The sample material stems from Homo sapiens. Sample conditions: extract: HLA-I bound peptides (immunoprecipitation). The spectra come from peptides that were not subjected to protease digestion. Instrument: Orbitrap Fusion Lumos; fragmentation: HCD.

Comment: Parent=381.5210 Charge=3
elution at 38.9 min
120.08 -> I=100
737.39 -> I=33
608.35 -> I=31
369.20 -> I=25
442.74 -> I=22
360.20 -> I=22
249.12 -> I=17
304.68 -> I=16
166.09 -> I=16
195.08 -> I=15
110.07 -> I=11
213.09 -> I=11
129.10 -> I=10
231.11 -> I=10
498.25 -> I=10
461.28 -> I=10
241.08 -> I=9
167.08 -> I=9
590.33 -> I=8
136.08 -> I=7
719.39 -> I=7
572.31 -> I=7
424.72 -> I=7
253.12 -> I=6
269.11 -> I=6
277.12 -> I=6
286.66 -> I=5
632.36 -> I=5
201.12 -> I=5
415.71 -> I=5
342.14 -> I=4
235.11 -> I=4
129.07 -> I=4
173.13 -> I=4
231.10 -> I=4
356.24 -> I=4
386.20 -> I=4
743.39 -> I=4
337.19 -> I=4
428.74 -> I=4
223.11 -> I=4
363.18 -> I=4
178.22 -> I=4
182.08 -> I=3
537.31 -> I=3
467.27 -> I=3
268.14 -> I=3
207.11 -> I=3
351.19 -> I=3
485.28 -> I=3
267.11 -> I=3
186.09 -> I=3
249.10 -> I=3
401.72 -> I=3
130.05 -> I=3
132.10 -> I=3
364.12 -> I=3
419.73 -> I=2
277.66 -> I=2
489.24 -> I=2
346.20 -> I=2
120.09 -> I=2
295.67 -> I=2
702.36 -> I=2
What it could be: {"EEFEARKSF": "99%"}
Monoisotopic mass: 1141.5404 Da; From protein: Ras GTPase-activating-like protein IQGAP2 (IQGAP2, Q13576); Protein positions: 678-686; Organism: Homo sapiens; Order taken from the database: R6-K7
Peak identities: 166.09: y1, 253.12: y2, 537.31: y4, 608.35: y5, 304.68: y5^2+, 737.39: y6, 369.20: y6^2+, 442.74: y7^2+, 489.24: b8^2+, 235.11: y2-H2O, 719.39: y6-H2O, 360.20: y6-H2O^2+, 498.25: y8-H2O^2+, 241.08: b2-H2O, 231.10: a2, 249.12: internal EF-CO, 277.12: internal EF, 356.24: internal ARK, 485.28: internal EARK, 120.08: immonium F